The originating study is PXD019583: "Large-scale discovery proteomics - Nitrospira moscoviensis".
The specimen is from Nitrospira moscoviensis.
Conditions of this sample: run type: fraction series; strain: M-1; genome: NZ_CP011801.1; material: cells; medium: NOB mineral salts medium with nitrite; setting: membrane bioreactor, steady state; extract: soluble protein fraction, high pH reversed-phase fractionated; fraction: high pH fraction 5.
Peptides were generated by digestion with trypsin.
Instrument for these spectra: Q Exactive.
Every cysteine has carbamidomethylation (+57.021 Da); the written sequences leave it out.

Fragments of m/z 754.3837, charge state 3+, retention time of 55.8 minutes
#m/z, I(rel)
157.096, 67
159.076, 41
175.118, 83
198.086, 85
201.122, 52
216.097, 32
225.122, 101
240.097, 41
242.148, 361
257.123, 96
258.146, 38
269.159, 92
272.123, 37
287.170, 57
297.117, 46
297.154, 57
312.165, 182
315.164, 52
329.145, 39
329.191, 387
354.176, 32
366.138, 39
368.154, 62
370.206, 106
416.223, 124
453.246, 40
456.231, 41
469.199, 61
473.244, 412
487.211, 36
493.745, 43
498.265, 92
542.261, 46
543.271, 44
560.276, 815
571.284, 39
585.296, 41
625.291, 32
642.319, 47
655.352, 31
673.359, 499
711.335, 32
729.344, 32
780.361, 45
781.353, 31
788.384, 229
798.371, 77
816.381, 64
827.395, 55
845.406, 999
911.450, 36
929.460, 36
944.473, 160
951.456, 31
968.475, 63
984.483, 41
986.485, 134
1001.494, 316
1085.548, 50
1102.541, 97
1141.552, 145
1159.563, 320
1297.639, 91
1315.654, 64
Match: LQQGSQLM[Oxidation]ILNATERCVQR (low, 60%)
Annotated peaks: 175.118: y1+ | 225.122: b2-NH3+ | 242.148: b2+ | 370.206: b3+ | 625.291: b6-NH3+ | 642.319: b6+ | 1001.494: y8-H2O+